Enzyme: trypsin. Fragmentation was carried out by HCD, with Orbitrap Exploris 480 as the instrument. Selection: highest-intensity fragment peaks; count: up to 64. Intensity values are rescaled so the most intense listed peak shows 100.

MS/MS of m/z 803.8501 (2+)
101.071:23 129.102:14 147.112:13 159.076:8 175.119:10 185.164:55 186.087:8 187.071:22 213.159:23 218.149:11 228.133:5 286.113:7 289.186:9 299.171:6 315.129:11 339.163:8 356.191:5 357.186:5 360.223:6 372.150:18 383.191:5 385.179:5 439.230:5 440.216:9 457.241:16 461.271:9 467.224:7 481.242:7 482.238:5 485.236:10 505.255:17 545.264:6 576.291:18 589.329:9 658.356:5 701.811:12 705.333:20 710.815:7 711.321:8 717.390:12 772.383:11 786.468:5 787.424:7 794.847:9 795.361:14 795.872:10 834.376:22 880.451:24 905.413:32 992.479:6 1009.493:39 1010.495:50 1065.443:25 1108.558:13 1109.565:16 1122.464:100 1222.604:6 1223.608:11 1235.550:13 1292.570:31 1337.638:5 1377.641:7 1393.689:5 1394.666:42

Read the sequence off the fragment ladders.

The 2+ precursor ion, m/z 803.8501, has neutral mass 1605.686 Da.

The y ladder begins at 19.018 (water plus a proton) and is read from the C-terminus:
y1 175.119: +156.101 = R
y 505.255: +330.136 = a gap (residues unknown)
y 576.291: +71.036 = A
y 705.333: +129.042 = E
y 834.376: +129.043 = E
y 905.413: +71.037 = A
y 1065.443: +160.030 = C(+57.02)
y 1122.464: +57.021 = G
y 1235.550: +113.086 = L/I
y 1292.570: +57.020 = G
From the final y ion to the full peptide (MH+): 314.12 = a gap that fits Q + W (order open)

For the b series, read from the N-terminus and start from a proton (1.007):
b 187.071: +186.064 = a gap that fits W, or A + D, or E + G (order open)
b 315.129: +128.058 = Q
b 372.150: +57.021 = G
b 485.236: +113.086 = L/I

These steps get as far as (186.064 Da)QGLGC[+57.0215]AEEA(330.136 Da)R, leaving the gaps open. L is written for L/I.

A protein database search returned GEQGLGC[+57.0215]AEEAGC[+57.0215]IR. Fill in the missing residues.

186.064 = GE (calculated 186.064)
330.136 = GC[+57.0215]I (calculated 330.136)
Whole peptide: calculated 1605.688 Da, measured 1605.686.

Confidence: almost certain
Fragment annotation: 101.071 is imm(Q), 159.076 is a2, 175.119 is y1, 186.087 is int. QG, 187.071 is b2, 228.133 is int. GLG, 299.171 is int. QGL, 315.129 is b3, 356.191 is int. QGLG, 372.150 is b4, 457.241 is a5, 467.224 is b5-H2O, 485.236 is b5, 505.255 is y4, 576.291 is y5, 701.811 is y13-H2O++, 705.333 is y6, 710.815 is y13++, 711.321 is y13++ 13C, 794.847 is prec-H2O++, 834.376 is y7, 905.413 is y8, 1065.443 is y9, 1122.464 is y10, 1235.550 is y11, 1292.570 is y12
Likely interfering peptide: IVGNNVEYQQTAAAK, 2+, precursor 803.41. Ions: 147.112 is y1, 213.159 is b2, 218.149 is y2, 289.186 is y3, 360.223 is y4, 461.271 is y5, 589.329 is y6, 717.390 is y7, 880.451 is y8, 1009.493 is y9, 1108.558 is y10, 1222.604 is y11